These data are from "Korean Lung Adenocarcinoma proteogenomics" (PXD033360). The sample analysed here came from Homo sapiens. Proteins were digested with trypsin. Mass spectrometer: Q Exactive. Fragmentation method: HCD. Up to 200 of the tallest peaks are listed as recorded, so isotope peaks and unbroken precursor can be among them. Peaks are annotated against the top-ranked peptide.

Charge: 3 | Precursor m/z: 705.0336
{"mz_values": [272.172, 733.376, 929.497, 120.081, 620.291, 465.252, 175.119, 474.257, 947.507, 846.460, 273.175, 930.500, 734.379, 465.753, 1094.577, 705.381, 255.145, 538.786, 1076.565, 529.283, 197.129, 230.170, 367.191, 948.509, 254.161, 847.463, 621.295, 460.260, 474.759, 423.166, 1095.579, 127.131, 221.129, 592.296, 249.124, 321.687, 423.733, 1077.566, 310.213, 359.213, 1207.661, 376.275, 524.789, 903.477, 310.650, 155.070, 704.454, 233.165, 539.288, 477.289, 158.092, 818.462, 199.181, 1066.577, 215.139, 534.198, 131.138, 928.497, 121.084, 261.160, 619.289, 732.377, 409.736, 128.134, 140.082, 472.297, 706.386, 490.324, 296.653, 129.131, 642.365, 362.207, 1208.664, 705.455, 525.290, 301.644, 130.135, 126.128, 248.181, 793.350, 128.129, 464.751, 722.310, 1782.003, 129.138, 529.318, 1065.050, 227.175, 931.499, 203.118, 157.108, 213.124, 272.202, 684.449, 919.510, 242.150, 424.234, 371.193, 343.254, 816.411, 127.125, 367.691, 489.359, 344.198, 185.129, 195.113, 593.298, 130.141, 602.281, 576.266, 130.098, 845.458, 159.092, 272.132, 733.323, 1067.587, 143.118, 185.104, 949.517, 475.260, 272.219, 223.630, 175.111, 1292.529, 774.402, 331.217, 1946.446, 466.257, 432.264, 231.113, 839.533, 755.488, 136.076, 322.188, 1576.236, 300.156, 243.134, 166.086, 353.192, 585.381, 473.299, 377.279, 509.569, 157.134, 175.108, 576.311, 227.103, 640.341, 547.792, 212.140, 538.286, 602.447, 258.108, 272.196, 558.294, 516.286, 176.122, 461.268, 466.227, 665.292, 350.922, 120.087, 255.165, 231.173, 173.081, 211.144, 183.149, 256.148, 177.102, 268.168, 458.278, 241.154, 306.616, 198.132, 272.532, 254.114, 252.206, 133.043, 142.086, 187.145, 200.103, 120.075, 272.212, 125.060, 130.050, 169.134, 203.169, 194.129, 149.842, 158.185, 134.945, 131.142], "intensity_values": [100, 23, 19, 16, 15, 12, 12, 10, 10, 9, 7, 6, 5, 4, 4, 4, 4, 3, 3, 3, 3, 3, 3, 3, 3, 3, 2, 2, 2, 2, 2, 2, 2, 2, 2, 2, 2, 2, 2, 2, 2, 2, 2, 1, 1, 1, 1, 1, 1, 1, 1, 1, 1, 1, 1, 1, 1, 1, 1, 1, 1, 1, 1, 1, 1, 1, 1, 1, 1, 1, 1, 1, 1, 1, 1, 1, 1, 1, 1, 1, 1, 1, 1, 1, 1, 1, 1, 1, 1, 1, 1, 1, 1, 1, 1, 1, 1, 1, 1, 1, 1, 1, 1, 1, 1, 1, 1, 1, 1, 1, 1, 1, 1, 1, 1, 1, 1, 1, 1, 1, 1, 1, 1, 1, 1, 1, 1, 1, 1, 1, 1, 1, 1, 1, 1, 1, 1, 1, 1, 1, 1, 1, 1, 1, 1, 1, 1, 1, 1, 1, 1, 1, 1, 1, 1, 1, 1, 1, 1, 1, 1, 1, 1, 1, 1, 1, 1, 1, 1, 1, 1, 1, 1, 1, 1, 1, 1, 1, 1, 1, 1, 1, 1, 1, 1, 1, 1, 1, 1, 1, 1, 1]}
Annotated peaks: 120.08 is imm. F, 121.08 is imm. F isotope, 126.13 is reporter, 127.13 is reporter, 127.13 is reporter, 128.13 is reporter, 128.13 is reporter, 129.13 is reporter, 129.14 is reporter, 130.14 is reporter, 130.14 is reporter, 131.14 is reporter, 131.14 is reporter, 133.04 is imm. C(cam), 157.11 is y(1)-H2O, 157.13 is internal LA-CO, 158.09 is y(1)-NH3, 175.12 is y(1), 176.12 is y(1) isotope, 185.13 is internal LA, 187.15 is internal IT-CO, 197.13 is internal IT-H2O, 198.13 is internal IT-H2O isotope, 199.18 is internal LI-CO, 215.14 is internal IT, 221.13 is internal TF-CO, 227.18 is internal LI, 230.17 is tag ion, 231.11 is internal TF-H2O, 231.17 is tag ion isotope, 233.17 is internal FL-CO, 242.15 is internal LAG, 243.13 is internal IE, 249.12 is internal TF, 254.16 is y(2)-H2O, 255.15 is y(2)-NH3, 255.17 is y(2)-H2O isotope, 256.15 is y(2)-NH3 isotope, 261.16 is internal FL, 272.17 is y(2), 300.16 is internal GIE, 331.22 is a(1), 344.20 is internal ITF-H2O, 359.21 is b(1), 362.21 is internal ITF, 371.19 is internal AGIE, 423.17 is y(3), 432.26 is a(2), 460.26 is b(2), 461.27 is b(2) isotope, 534.20 is y(4)-H2O, 592.30 is a(3), 593.30 is a(3) isotope, 602.28 is b(3)-H2O, 620.29 is b(3), 621.30 is b(3) isotope, 665.29 is y(5), 705.38 is a(4), 706.39 is a(4) isotope, 722.31 is y(6), 733.38 is b(4), 734.38 is b(4) isotope, 793.35 is y(7), 818.46 is a(5), 846.46 is b(5), 847.46 is b(5) isotope, 919.51 is a(6), 929.50 is b(6)-H2O, 930.50 is b(6)-H2O isotope, 931.50 is b(6)-H2O 2nd isotope, 947.51 is b(6), 948.51 is b(6) isotope, 949.52 is b(6) 2nd isotope, 1066.58 is a(7), 1067.59 is a(7) isotope, 1076.57 is b(7)-H2O, 1077.57 is b(7)-H2O isotope, 1094.58 is b(7), 1095.58 is b(7) isotope, 1207.66 is b(8), 1208.66 is b(8) isotope
Hits:
1. (tmt)-ETC(cam)LITFLLAGIEC(triox)PR: 0.90
Theoretical neutral mass: 2112.0798 Da
Explained intensity: 77%
Bonds covered: 14 of 15
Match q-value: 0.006
From protein: Staphylococcal nuclease domain-containing protein 1 (SND1, Q7KZF4)
Protein positions: 547-562
Protein's organism: Homo sapiens
Measured neutral mass: 2112.079 Da
Residues the ladder does not order: I12-E13